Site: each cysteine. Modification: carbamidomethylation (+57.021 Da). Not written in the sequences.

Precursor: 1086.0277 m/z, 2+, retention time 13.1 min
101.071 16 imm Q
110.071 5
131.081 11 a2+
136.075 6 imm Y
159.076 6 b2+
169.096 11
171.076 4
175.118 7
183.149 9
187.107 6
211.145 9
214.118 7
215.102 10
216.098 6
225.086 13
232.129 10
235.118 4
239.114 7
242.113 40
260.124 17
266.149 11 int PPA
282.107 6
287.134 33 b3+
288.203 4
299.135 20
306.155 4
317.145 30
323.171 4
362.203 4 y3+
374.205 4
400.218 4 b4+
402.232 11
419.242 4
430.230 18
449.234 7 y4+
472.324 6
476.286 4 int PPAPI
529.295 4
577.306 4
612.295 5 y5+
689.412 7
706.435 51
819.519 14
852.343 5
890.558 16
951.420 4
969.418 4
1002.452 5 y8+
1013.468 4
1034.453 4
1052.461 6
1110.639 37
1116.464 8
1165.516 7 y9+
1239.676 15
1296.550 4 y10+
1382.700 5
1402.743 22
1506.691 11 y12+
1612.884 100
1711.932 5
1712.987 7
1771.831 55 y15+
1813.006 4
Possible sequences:
* TGQIPPAPIMYENFYSSQK [near certain]
Mods: none; Chemical formula: C99H147N23O30S; Error: +0.2 ppm; Precursor neutral mass: 2170.041 Da; Residues the ladder does not order: T1-G2, P5-A7, P8-I9, E12-F14, S17-K19

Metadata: Proteins were cut into peptides with trypsin. MS instrument: Orbitrap Fusion Lumos.